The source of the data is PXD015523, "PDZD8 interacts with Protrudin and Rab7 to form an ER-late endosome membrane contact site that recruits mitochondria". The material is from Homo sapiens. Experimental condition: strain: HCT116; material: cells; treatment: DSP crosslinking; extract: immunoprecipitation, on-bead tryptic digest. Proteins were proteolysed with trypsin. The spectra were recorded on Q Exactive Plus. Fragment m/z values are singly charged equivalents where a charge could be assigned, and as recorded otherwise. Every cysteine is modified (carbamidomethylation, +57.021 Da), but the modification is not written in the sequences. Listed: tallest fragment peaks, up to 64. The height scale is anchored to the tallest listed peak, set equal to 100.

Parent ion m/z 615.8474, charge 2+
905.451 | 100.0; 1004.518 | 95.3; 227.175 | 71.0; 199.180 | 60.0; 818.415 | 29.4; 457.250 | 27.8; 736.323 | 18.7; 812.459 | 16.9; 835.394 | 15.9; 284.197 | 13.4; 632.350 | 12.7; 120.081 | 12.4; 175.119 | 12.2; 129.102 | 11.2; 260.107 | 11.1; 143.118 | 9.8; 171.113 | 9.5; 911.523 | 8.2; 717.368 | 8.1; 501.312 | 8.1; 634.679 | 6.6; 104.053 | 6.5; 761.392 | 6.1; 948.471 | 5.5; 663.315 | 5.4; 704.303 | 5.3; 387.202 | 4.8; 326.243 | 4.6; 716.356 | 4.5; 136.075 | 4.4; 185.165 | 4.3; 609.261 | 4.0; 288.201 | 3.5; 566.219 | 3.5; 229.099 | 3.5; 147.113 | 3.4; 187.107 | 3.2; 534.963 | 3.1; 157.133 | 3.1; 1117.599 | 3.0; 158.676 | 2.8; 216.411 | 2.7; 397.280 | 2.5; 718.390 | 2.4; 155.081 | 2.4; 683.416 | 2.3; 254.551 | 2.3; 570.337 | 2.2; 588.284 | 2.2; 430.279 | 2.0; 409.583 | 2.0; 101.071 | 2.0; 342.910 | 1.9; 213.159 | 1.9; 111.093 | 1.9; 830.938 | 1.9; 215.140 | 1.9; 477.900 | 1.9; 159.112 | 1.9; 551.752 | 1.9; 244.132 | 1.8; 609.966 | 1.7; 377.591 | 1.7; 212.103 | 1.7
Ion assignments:
- immonium M, 104.053
- int VS-CO, 159.112
- y1, 175.119
- int LV-CO, 185.165
- int VS, 187.107
- a2, 199.180
- int LV, 213.159
- b2, 227.175
- y2, 288.201
- b3, 326.243
- y4, 430.279
- y5, 501.312
- y6, 632.350
- y7, 761.392
- y8, 818.415
- y9, 905.451
- y10, 1004.518
- y11, 1117.599
Likeliest peptide: ILVSGEMAAALR [secure]
Formula: C53H95N15O16S
Monoisotopic mass: 1229.6802 Da
Mass error: +0.0 ppm
Explained intensity: 62%
Cleavages seen: 10 of 11
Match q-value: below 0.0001
Measured neutral mass: 1229.680 Da
Residues the ladder does not order: none